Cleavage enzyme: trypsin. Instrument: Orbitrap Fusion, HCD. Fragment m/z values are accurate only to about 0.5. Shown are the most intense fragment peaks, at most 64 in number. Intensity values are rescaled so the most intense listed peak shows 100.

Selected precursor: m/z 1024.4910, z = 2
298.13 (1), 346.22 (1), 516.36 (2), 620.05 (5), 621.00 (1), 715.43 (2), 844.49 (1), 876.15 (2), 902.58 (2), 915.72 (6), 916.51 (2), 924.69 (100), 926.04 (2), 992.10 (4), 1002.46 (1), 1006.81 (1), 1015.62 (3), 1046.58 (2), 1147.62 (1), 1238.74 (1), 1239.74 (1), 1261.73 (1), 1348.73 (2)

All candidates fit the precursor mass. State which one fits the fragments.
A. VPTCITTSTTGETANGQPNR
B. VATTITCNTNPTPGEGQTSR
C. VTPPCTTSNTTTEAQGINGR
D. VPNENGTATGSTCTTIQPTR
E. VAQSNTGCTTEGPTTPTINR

Answer: C
b and y ions that find a matching peak: 3 for A, 0 for B, 12 for C, 2 for D and 0 for E.

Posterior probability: 0.99
Labelled peaks:
346.22 y3
516.36 y5
715.43 y7
844.49 y8
1348.73 y13
876.15 y17(2+)
924.69 y18(2+)
1002.46 b10
915.72 y18-H2O(2+)
1015.62 precursor-H2O(2+)